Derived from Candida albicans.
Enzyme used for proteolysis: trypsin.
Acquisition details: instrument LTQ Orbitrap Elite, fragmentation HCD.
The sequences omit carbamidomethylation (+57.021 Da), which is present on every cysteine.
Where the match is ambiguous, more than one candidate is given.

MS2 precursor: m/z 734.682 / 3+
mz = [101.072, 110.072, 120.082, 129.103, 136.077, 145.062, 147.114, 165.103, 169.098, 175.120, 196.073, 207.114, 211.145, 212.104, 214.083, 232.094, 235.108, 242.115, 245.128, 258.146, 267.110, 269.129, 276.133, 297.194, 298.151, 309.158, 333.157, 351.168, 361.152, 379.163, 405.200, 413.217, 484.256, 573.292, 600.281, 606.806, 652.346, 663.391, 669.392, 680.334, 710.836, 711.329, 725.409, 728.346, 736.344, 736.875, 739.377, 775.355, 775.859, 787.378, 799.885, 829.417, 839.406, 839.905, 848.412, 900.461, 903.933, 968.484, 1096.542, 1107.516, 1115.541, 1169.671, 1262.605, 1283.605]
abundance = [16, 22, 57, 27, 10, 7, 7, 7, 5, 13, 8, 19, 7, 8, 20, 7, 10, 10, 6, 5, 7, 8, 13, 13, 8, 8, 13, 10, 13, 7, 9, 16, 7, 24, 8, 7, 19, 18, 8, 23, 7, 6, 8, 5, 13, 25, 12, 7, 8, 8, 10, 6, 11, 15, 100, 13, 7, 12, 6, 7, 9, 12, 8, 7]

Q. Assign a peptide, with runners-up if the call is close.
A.
* GSSFQPPNYQQTQSPAAHEK, 99%

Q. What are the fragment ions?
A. 101.072 imm. Q, 110.072 imm. H, 120.082 imm. F, 129.103 y1-H2O, 136.077 imm. Y, 145.062 b2, 147.114 y1, 169.098 int PA, 207.114 y3^2, 212.104 int PN, 214.083 b3-H2O, 232.094 b3, 235.108 int SF, 258.146 y2-H2O, 267.110 int HE, 276.133 int FQ, 309.158 int PPN, 351.168 a4, 361.152 b4-H2O, 379.163 b4, 413.217 y3, 484.256 y4, 600.281 int PPNYQ, 652.346 y6, 739.377 y7, 799.885 y14^2, 839.406 y15-H2O^2, 839.905 y15-NH3^2, 848.412 y15^2, 903.933 y16-NH3^2, 968.484 y9, 1096.542 y10

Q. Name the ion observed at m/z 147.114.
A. At m/z 147.114 the ion is y1, which denotes the last residue (K), charge 1+.